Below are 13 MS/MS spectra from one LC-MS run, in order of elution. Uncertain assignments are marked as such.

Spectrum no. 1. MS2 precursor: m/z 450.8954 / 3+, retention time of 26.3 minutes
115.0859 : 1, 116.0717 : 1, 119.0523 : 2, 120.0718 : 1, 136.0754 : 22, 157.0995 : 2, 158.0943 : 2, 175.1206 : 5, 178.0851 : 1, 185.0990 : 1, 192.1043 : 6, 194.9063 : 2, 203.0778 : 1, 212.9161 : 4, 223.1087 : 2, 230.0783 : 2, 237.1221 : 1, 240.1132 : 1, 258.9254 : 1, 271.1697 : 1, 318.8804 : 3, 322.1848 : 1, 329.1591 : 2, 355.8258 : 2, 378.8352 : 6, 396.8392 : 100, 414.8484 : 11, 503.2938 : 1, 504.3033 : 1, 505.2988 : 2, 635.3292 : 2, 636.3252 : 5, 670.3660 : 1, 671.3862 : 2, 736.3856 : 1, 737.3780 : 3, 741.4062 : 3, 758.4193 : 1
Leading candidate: YSDNLAEQVRR
How sure: 0.50
Peak identities:
imm(Y)	136.0754
y1-NH3	158.0943
y1	175.1206
a2	223.1087
y5-NH3	670.3660
y6-NH3	741.4062
y6	758.4193

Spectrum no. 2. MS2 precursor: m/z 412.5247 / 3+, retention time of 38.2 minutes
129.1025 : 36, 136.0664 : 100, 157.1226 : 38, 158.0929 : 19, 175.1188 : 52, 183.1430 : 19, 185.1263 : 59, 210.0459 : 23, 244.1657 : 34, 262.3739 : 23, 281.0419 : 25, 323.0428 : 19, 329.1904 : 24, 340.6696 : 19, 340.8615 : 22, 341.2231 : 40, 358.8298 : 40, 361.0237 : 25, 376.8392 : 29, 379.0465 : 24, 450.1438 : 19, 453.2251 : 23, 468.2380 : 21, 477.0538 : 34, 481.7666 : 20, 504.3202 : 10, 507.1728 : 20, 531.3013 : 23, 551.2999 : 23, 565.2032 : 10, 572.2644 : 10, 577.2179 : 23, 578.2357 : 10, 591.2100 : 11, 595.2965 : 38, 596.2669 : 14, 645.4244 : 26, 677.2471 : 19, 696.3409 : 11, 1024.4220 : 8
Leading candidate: unknown

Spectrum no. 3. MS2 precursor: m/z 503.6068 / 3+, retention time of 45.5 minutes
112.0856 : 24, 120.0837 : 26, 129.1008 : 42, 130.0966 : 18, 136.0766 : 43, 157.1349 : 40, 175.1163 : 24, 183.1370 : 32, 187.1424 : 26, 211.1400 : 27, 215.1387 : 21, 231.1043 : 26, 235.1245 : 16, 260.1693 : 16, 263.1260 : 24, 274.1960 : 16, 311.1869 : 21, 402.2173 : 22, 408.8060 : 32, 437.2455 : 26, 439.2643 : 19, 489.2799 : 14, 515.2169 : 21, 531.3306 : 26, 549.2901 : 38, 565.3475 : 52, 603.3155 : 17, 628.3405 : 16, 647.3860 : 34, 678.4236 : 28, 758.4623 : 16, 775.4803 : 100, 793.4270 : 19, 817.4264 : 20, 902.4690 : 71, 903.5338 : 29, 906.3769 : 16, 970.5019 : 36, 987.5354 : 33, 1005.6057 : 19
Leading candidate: ALEEYGAPIYVRK
How sure: 0.80
Peak identities:
imm(R-NH3)	112.0856
y1-H2O	129.1008
imm(Y)	136.0766
a2	157.1349
y4	565.3475
y5	678.4236
y6-NH3	758.4623
y6	775.4803
y8	903.5338

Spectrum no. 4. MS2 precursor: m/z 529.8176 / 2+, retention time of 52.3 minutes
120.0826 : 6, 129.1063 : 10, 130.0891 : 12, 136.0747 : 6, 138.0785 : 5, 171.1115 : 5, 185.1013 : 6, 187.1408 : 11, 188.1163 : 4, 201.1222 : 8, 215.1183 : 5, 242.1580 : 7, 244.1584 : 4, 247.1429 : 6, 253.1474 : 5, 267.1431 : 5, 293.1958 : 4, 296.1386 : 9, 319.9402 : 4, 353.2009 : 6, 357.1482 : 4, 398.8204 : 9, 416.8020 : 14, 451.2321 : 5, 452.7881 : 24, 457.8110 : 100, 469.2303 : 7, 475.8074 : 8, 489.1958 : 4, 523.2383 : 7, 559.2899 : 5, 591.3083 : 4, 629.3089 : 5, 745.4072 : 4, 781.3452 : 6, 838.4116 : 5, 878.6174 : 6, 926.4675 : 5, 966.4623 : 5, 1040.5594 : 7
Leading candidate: unknown

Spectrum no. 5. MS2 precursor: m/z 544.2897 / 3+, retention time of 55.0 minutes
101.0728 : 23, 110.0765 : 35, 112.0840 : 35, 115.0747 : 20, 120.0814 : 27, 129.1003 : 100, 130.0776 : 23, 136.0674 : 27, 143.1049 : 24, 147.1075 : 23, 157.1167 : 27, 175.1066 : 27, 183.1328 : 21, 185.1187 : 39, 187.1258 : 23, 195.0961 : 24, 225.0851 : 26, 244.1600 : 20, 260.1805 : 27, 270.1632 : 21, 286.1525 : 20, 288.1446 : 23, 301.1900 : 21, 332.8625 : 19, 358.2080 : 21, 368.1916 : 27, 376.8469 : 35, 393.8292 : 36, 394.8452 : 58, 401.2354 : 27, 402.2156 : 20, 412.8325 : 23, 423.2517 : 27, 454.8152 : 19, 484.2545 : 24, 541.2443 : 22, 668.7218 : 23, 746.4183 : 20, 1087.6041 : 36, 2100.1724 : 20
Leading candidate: no confident match

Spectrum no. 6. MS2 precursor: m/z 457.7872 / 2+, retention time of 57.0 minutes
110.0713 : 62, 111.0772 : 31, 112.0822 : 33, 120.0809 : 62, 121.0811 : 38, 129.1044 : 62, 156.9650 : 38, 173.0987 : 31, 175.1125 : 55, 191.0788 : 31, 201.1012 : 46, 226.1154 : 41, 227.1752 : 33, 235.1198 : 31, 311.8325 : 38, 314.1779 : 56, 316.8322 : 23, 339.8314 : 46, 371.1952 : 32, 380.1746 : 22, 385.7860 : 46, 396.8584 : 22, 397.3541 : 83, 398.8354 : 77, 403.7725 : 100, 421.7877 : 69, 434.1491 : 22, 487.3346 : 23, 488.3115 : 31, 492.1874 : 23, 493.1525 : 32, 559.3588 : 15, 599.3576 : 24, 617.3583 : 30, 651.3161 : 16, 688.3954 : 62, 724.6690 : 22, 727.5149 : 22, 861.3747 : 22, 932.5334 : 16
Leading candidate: LIAEILSR
How sure: 0.70
Peak identities:
b2	227.1752
y4	488.3115
y5-H2O	599.3576
y5	617.3583
y6	688.3954

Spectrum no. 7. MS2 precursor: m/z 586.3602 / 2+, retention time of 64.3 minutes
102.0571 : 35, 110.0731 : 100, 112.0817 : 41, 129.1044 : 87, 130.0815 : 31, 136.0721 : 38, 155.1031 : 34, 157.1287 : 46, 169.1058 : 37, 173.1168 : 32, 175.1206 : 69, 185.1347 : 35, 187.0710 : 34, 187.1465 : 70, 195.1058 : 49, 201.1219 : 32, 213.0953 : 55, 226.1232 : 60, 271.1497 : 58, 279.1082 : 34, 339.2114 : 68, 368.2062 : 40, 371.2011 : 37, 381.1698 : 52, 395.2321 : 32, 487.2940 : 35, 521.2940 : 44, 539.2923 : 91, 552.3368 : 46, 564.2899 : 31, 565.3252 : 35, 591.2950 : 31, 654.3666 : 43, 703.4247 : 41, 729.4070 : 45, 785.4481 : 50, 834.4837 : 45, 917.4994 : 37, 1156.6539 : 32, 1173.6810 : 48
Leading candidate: no reliable match

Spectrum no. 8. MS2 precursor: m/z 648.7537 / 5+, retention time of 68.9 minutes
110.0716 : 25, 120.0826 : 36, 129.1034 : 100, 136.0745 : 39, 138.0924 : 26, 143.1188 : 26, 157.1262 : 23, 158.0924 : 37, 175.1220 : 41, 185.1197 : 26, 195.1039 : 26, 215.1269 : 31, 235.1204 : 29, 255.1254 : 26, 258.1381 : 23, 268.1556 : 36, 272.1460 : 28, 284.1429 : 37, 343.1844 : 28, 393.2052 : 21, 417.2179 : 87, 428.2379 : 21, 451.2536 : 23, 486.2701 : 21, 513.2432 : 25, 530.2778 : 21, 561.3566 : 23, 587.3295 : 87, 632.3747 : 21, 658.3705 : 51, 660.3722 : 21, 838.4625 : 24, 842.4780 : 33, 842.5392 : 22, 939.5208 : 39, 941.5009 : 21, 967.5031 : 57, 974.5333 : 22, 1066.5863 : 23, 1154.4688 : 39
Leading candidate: no peptide assigned

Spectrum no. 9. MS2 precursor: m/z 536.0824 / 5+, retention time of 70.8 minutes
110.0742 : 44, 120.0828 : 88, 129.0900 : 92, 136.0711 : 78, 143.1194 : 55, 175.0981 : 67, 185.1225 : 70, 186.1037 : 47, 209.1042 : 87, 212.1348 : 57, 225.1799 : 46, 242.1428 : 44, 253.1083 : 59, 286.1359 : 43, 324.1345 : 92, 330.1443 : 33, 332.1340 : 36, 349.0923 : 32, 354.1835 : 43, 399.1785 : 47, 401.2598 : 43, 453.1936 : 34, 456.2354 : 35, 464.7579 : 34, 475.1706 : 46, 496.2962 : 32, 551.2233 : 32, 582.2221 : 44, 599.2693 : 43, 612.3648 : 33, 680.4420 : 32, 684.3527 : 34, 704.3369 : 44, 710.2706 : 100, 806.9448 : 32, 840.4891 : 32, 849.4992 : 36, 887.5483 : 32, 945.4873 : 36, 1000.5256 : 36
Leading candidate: AHDEEQIAGIGDLVRIEETRPLSK
How sure: 0.50
Peak identities:
imm(H)	110.0742
b2	209.1042
b3	324.1345
b5	582.2221
b6	710.2706
y14++	806.9448

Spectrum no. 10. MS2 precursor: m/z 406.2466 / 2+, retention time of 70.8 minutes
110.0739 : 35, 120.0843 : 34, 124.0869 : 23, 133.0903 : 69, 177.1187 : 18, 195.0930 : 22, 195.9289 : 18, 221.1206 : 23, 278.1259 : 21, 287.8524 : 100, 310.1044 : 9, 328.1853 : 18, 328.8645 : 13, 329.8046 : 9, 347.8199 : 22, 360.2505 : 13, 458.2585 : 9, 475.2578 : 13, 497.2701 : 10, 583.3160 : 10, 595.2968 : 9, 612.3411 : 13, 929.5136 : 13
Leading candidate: none found

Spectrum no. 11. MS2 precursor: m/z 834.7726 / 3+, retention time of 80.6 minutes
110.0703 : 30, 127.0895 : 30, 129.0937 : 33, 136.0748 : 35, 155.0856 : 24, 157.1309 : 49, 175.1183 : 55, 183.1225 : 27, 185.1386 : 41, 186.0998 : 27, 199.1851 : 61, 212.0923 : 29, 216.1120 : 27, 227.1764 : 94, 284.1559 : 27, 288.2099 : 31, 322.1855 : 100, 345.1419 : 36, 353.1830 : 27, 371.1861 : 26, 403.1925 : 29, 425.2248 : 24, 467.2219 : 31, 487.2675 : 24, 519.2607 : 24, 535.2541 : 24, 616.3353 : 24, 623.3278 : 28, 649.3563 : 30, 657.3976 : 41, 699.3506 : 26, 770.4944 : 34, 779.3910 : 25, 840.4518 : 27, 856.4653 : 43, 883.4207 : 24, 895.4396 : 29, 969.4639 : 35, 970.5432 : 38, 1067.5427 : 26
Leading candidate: AISQQINAGLGVGPLNNAAYLDFR
How sure: 0.40
Peak identities:
imm(Y)	136.0748
a2	157.1309
y1	175.1183
y2	322.1855
y8	969.4639

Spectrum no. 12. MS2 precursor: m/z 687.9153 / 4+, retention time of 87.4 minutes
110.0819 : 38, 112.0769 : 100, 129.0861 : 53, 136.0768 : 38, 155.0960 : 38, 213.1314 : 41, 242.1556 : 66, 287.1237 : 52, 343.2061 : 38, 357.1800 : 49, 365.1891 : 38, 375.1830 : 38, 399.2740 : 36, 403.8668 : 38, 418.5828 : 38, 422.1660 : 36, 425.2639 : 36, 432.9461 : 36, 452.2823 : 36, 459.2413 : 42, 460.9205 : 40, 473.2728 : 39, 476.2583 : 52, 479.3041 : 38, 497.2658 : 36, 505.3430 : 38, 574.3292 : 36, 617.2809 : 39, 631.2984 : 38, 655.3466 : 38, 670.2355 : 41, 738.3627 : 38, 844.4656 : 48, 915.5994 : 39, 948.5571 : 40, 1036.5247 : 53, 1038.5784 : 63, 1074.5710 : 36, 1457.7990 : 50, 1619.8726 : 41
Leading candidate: no peptide assigned

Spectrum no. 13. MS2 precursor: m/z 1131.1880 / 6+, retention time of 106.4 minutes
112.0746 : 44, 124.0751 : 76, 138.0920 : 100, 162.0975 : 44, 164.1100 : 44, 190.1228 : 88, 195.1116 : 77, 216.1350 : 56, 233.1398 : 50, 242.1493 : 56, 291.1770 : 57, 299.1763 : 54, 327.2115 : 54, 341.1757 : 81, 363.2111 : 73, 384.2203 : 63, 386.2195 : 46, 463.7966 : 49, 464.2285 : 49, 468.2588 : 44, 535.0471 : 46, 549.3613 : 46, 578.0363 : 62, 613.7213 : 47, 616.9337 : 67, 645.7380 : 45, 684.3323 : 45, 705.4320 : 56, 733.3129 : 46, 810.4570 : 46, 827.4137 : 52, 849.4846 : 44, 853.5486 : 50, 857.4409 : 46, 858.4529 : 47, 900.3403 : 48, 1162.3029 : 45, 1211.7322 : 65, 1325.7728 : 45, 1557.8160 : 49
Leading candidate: unidentified

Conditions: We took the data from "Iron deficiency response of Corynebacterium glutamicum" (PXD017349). The sample comes from Corynebacterium glutamicum ATCC 13032. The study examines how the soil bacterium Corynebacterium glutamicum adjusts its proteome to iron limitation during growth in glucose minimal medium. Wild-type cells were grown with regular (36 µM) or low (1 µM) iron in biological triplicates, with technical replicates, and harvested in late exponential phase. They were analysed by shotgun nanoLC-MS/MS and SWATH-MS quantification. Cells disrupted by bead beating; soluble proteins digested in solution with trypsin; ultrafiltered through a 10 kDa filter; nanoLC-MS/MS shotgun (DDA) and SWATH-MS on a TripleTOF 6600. Recorded for this sample: strain: ATCC 13032; genotype: wild type; material: cells; medium: glucose minimal medium; time: late exponential phase; treatment: regular iron; dose: 36 µM iron. Digestion was done with trypsin. Acquisition instrument: TripleTOF 6600.